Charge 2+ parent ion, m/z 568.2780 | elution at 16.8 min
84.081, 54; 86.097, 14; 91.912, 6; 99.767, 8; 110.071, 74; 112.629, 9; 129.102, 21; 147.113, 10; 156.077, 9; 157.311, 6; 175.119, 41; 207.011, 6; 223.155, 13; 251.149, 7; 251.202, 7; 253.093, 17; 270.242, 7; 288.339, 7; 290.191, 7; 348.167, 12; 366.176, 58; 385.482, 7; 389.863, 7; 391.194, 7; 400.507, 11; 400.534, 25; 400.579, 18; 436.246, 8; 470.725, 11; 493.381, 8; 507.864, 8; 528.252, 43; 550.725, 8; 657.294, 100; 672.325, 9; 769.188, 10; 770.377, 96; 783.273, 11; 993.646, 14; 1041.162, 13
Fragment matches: y1+ (175.119), y3+ (391.194), y4+ (528.252), y5+ (657.294), y6+ (770.377), b3+ (366.176), b3-H2O+ (348.167), internal-HL-CO (223.155), internal-HL (251.149), internal-DH (253.093), imm L/I (86.097), imm H (110.071)
Best match: LDHLEHSER (confidence 99%)
Mods: none; Formula: C47H74N16O17; Theoretical neutral mass: 1134.5418 Da; Precursor error: -0.3 ppm; Matched intensity: 60%; Organism: Schistosoma mansoni; Order not fixed by the main ion series: L1-H3, S7-E8

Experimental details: Taxon: Schistosoma mansoni. Sample details: material: esophageal fragment; time: adult, 45 days after mouse infection. For digestion, trypsin was used.